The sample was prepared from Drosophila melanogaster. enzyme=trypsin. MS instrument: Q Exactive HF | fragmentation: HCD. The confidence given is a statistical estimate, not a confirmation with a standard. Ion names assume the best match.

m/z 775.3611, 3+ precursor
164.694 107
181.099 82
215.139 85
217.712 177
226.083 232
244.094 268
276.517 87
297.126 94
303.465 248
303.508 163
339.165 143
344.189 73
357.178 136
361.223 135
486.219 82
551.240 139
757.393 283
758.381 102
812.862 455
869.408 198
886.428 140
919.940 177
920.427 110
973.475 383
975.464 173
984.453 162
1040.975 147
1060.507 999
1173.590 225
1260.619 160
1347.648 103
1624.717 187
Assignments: 215.139 [internal TL]; 226.083 [b2-H2O]; 244.094 [b2]; 339.165 [b3-H2O]; 344.189 [y3-NH3]; 357.178 [b3]; 361.223 [y3]; 486.219 [b4]; 757.393 [y7]; 812.862 [y16^2]; 869.408 [y17^2]; 886.428 [y8]; 919.940 [y18^2]; 973.475 [y9]; 975.464 [y19-H2O^2]; 984.453 [y19^2]; 1040.975 [y20^2]; 1060.507 [y10]; 1173.590 [y11]; 1260.619 [y12]; 1347.648 [y13]; 1624.717 [b16]
Suggested sequence: ENLETLGGM(+31.99)SSISSEGTTHSVR
Confidence in the match: good, 85%
Other candidates: none of these, speculative, 15%
Mods: dioxidation on M9 | Elemental formula: C92H154N28O40S | Precursor mass error: +0.7 ppm | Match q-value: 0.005 | Neutral mass: 2323.061 Da | Order taken from the database: E1-N2, G7-M9, T17-H19, S20-R22